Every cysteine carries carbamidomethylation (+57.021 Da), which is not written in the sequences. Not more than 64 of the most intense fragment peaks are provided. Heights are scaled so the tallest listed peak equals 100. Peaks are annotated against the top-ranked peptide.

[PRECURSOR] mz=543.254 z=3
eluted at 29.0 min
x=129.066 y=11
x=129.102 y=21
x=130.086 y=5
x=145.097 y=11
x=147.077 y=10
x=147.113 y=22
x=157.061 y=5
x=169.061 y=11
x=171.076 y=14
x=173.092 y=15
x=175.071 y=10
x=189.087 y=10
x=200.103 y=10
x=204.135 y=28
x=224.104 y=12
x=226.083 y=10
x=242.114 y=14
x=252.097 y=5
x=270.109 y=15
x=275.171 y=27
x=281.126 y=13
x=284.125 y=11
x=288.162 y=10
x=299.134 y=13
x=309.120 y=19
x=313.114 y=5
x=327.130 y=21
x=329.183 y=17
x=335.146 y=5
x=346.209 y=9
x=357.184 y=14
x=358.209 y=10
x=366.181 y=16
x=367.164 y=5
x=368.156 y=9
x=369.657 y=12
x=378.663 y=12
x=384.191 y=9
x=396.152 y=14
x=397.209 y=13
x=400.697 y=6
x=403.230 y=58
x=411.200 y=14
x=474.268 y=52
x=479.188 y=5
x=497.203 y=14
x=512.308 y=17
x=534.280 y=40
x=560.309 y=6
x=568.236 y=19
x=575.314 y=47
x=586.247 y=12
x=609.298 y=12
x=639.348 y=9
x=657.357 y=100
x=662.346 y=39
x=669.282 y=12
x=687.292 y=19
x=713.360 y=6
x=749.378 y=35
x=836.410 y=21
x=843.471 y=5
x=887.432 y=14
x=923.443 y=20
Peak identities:
y1 +K: 147.113
y2 +G: 204.135
y3 +A: 275.171
y4 +A: 346.209
y5 +G: 403.230
y6 +A: 474.268
y7 +T: 575.314
y7 2+: 288.162
y8 +S: 662.346
y9 +S: 749.378
y10 +S: 836.410
y11 +S: 923.443
y1-H2O: 129.102
y1-NH3: 130.086
y4-NH3: 329.183
b2-H2O: 169.061
b3-H2O: 270.109
b4-H2O: 327.130
b7-H2O: 586.247
b8-H2O: 687.292
internal-AG: 129.066
internal-TA-CO: 145.097
internal-SS-CO: 147.077
internal-SS-H2O: 157.061
internal-ST-H2O: 171.076
internal-TA: 173.092
internal-SS: 175.071
internal-ST: 189.087
internal-AGA: 200.103
Candidate: EGTGSTATSSSSTAGAAGK
Confidence in the match: firm, 99%
Elemental formula: C62H106N20O31; Monoisotopic mass: 1626.7333 Da; Explained intensity: 54%; Bond coverage: 11 of 18; Protein: Eukaryotic translation initiation factor 3 subunit H (EIF3H, O15372); Protein positions: 6-24; Precursor neutral mass: 1626.740 Da; Residues whose order the peaks leave open: E1-T8

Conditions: The analysed material came from Homo sapiens. The sample: material: colorectal tissue, microdissected cells (FFPE); clinical group: normal mucosa. Proteolysis was carried out with trypsin. Fragmentation type: HCD.